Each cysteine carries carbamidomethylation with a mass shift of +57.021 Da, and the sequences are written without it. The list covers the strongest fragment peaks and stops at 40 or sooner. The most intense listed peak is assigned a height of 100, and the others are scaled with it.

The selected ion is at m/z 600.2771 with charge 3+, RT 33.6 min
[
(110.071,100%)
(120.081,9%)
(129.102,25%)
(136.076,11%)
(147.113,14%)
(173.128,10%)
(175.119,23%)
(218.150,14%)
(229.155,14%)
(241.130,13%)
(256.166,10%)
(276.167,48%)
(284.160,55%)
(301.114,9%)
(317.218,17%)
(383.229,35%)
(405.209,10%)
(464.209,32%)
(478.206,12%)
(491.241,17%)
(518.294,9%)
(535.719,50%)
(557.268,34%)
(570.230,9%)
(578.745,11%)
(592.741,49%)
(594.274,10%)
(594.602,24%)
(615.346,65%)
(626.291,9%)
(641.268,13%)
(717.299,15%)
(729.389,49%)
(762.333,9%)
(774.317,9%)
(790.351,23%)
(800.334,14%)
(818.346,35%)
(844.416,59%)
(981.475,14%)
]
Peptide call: TRSPDCTHDNPLETR
Probability correct: 99%
Molecular formula: C71H115N25O28S; Share of listed intensity explained: 70%; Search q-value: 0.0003; Taxon: Bos taurus; Specificity: one end was not made by the enzyme
Marked peaks:
* 110.071 = H immonium
* 175.119 = y1
* 241.130 = b2-NH3
* 276.167 = y2
* 405.209 = y3
* 478.206 = b8++
* 491.241 = y8++
* 518.294 = y4
* 535.719 = b9++
* 557.268 = b5
* 592.741 = b10++
* 594.274 = prec-H2O+++
* 594.602 = prec-NH3+++
* 615.346 = y5
* 641.268 = b11++
* 717.299 = b6
* 729.389 = y6
* 762.333 = b13++
* 790.351 = a7
* 800.334 = b7-H2O
* 818.346 = b7
* 844.416 = y7
* 981.475 = y8

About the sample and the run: Source organism: Bos taurus. Sample details: material: rod outer segment membranes. The digestion used trypsin. Tandem mass spectra were obtained on Orbitrap Exploris 480 by means of HCD fragmentation.